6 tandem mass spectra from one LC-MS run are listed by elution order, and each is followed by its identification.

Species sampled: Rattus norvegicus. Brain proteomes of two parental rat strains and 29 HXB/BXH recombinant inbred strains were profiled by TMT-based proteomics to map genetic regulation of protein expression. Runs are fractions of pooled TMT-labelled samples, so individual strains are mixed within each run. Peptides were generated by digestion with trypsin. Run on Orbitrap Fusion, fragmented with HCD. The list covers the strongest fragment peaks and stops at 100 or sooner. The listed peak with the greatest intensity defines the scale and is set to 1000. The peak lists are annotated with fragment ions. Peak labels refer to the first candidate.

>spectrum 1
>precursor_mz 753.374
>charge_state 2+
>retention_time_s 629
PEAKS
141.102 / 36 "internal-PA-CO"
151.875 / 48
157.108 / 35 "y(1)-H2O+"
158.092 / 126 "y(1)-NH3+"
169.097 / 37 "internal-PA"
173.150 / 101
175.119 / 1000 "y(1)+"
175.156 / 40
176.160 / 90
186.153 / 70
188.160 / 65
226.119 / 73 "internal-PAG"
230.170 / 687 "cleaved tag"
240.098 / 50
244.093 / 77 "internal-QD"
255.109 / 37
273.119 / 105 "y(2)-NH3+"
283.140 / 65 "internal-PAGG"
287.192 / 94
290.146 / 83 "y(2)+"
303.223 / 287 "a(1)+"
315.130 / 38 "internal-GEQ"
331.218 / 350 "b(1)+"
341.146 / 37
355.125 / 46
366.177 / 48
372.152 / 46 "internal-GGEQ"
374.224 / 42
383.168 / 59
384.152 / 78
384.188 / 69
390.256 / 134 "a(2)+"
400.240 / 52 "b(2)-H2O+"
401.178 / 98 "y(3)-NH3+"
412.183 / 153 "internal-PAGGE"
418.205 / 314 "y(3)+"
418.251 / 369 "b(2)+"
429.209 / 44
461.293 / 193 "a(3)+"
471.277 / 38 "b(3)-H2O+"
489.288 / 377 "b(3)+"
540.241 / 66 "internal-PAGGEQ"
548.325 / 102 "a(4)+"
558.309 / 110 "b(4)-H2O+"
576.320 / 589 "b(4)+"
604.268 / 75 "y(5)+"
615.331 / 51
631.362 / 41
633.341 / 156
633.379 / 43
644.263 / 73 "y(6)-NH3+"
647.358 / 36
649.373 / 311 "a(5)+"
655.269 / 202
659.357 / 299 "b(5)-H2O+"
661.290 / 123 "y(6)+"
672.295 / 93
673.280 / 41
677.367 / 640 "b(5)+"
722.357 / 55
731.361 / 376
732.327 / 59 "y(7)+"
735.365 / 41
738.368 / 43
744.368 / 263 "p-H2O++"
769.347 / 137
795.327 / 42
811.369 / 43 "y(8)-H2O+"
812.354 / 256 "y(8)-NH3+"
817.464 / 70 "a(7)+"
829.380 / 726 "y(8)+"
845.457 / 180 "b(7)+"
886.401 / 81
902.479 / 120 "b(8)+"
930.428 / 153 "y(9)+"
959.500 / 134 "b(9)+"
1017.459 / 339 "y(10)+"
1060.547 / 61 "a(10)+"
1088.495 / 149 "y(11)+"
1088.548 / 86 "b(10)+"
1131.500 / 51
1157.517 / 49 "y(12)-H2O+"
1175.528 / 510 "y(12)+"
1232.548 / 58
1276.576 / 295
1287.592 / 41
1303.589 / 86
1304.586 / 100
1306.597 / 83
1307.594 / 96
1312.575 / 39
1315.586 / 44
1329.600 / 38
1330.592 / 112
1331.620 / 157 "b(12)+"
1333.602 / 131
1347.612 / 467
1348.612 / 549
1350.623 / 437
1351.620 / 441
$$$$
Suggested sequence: [TMT6plex]-TSASTPAGGEQDR - very strong
Formula: C57[13C]4H101N18[15N]O25; Theoretical neutral mass: 1504.7321 Da; Observed mass: 1504.733 Da

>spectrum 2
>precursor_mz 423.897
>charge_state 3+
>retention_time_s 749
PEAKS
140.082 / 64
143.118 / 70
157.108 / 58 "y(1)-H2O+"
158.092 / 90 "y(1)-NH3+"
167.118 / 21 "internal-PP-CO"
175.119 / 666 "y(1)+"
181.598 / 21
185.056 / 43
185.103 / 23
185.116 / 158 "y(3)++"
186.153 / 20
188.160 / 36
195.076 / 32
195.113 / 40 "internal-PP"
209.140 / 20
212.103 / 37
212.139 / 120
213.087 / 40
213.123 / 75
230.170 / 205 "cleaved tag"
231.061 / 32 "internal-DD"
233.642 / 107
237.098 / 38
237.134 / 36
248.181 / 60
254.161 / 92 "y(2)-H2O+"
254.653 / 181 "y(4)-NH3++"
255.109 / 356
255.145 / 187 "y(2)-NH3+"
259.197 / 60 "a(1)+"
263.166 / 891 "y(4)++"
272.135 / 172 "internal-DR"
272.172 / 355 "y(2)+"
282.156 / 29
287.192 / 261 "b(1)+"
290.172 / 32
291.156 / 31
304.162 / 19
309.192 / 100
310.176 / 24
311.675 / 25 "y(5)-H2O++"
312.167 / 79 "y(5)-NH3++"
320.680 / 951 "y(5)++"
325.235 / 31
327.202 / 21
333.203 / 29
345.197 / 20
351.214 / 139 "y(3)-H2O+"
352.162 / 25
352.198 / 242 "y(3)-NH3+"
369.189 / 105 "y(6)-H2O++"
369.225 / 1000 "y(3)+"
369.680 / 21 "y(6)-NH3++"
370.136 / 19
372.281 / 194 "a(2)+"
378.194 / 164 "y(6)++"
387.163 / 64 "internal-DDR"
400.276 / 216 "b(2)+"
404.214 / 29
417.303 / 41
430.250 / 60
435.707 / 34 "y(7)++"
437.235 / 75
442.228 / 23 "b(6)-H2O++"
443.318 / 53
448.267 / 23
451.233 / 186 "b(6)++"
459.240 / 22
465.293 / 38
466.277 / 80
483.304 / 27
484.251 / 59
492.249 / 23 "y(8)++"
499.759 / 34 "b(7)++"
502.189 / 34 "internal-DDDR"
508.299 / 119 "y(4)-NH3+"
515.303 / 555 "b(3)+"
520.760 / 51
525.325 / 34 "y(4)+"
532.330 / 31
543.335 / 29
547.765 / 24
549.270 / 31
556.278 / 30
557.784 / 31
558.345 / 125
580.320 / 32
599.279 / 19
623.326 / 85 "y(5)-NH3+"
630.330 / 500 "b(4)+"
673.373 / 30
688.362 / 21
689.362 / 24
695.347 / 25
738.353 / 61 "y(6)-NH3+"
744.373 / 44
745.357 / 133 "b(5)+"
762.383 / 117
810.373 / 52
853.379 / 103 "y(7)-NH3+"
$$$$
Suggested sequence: [TMT6plex]-GLDDDRPPR - very strong
Formula: C50[13C]4H89N16[15N]O18; Theoretical neutral mass: 1268.6676 Da; Protein match: Eukaryotic translation initiation factor 3 subunit A (Eif3a, Q1JU68); Organism: Rattus norvegicus; Observed mass: 1268.669 Da

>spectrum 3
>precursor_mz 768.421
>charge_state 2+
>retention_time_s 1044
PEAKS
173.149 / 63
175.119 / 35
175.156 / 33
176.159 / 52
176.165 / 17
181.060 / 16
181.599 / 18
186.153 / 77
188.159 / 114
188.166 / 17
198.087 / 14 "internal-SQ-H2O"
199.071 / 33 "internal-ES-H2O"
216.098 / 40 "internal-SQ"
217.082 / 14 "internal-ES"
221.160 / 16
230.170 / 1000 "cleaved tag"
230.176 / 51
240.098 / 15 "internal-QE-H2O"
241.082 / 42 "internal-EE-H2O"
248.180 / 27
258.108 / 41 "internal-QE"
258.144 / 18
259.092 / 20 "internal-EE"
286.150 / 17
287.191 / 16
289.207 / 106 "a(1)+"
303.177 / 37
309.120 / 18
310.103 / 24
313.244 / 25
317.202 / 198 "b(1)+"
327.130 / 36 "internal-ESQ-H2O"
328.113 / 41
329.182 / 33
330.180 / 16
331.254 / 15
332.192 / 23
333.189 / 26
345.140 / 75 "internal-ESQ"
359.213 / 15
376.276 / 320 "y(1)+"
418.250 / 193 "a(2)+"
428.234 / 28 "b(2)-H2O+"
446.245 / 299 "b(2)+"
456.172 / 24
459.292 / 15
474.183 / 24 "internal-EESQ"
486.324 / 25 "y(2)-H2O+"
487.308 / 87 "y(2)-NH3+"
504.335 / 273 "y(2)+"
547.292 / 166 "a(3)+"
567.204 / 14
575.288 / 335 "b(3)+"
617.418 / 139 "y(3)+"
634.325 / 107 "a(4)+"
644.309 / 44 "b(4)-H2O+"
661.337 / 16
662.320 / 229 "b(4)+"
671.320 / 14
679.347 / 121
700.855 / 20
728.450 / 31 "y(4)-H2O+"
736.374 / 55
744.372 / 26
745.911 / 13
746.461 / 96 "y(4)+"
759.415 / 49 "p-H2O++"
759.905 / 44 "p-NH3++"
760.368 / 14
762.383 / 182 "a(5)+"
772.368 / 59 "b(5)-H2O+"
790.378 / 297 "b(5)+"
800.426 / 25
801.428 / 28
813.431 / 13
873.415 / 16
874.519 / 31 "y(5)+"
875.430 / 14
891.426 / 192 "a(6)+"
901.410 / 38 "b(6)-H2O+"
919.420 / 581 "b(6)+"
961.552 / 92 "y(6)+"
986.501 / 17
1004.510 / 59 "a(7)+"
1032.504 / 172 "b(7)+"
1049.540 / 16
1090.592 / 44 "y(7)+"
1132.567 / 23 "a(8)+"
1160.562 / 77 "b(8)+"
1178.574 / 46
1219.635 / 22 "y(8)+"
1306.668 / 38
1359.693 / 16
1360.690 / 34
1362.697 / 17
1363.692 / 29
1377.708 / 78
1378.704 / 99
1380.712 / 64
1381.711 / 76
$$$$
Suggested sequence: [TMT6plex]-SEESQEIQK[TMT6plex] - very strong
Formula: C59[13C]8H112N14[15N]2O24; Theoretical neutral mass: 1534.8244 Da; Protein match: Rho-associated protein kinase 2 (Rock2, Q62868); Organism: Rattus norvegicus; Observed mass: 1534.827 Da

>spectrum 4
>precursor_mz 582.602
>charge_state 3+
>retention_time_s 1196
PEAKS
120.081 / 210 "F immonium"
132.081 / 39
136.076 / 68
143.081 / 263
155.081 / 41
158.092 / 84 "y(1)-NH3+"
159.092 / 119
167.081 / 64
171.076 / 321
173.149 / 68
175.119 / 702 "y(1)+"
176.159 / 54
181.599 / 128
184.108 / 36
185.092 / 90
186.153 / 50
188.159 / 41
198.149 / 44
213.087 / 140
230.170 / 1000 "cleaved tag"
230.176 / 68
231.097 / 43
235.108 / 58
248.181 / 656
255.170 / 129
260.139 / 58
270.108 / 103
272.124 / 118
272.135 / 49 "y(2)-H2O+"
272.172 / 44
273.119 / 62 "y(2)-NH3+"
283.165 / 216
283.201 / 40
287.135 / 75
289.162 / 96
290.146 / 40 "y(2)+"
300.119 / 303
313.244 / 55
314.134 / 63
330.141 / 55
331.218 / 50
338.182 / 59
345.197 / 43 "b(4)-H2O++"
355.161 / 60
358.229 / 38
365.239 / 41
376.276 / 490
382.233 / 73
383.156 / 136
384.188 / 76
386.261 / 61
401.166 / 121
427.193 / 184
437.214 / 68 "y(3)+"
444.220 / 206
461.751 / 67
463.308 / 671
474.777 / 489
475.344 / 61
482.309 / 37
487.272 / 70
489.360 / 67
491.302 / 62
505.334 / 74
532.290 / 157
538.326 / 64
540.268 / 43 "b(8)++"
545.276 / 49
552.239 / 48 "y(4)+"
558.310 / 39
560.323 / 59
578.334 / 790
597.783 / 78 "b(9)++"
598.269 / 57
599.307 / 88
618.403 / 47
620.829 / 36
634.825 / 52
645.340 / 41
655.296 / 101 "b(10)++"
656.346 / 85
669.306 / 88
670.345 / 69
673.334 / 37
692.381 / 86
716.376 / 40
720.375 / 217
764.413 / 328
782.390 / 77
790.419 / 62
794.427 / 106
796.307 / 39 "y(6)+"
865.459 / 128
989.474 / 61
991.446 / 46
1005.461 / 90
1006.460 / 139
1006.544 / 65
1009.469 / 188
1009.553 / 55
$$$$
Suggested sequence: [TMT6plex]-RFSSGGEEDDFDR - strong
Formula: C70[13C]4H109N20[15N]O28; Theoretical neutral mass: 1744.7855 Da; Observed mass: 1744.784 Da

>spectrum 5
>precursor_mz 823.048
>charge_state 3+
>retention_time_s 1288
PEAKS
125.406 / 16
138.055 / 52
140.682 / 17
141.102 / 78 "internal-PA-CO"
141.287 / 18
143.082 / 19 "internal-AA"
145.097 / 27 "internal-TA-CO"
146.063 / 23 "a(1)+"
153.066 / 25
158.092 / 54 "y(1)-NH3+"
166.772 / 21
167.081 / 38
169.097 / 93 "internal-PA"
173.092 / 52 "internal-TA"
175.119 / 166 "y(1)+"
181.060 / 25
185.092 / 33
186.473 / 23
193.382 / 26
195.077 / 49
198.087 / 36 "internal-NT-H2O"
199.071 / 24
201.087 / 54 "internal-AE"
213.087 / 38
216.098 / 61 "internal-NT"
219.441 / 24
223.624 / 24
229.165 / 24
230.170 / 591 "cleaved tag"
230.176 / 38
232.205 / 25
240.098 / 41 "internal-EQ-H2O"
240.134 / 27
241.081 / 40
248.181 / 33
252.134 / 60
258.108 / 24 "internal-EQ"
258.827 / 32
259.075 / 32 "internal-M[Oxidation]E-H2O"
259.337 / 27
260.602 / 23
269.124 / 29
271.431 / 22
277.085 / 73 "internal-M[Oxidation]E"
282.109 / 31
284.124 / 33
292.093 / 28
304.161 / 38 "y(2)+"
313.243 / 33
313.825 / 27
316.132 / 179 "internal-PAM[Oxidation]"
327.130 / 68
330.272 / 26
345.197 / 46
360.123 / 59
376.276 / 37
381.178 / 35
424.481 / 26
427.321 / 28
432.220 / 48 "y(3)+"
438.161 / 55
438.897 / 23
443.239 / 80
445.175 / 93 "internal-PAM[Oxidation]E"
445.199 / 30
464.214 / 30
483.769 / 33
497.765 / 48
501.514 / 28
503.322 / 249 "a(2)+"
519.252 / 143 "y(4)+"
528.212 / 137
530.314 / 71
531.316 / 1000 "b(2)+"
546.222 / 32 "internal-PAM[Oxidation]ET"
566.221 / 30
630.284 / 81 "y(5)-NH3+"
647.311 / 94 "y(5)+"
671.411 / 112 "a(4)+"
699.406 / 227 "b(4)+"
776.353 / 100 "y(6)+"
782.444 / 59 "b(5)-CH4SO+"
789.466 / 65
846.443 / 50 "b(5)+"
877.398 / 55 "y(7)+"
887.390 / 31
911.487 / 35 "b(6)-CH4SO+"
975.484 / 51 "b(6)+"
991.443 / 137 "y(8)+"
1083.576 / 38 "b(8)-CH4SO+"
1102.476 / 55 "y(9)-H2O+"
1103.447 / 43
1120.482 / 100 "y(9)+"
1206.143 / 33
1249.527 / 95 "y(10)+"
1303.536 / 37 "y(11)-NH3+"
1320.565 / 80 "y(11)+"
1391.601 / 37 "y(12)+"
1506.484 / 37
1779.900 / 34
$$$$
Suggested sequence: [Acetyl]-MK[TMT6plex]PAM[Oxidation]ETAAEENTEQSQER - very strong
Formula: C96[13C]4H164N27[15N]O40S2; Theoretical neutral mass: 2466.1206 Da; Observed mass: 2466.122 Da

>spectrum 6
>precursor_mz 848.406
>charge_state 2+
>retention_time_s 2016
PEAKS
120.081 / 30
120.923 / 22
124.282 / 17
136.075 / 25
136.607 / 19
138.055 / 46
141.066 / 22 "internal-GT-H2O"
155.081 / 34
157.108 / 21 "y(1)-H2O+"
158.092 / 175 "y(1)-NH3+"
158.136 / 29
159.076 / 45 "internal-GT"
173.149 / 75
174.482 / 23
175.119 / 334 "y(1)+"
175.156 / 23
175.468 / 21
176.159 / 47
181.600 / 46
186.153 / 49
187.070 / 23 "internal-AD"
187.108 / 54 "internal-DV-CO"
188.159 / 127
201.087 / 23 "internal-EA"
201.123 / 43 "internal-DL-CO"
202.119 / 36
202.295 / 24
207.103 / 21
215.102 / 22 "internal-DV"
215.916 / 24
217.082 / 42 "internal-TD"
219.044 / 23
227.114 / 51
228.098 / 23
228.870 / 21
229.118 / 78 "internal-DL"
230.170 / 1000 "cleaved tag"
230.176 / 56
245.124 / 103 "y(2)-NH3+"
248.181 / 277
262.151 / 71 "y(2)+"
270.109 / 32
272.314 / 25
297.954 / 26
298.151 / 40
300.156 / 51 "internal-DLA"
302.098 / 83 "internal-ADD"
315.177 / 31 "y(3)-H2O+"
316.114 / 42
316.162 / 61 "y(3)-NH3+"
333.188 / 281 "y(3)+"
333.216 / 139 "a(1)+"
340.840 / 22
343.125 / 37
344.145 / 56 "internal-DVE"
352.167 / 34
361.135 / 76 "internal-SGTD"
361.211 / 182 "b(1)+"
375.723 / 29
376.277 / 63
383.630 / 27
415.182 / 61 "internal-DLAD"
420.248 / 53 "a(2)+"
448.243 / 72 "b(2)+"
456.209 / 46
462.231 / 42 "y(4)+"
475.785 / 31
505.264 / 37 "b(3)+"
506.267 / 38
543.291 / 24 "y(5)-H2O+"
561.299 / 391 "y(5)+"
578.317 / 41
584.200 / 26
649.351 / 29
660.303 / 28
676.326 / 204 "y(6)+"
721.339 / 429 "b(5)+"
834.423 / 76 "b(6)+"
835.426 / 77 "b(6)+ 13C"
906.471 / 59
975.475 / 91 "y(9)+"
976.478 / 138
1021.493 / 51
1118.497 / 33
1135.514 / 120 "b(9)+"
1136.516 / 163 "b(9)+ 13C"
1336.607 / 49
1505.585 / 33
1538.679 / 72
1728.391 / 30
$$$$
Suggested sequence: [TMT6plex]-MSGTDLADDVEASR - very strong
Formula: C65[13C]4H115N18[15N]O28S; Theoretical neutral mass: 1694.7984 Da; Protein match: Regulator of G-protein signaling 3 (Rgs3, P49797); Organism: Rattus norvegicus; Observed mass: 1694.797 Da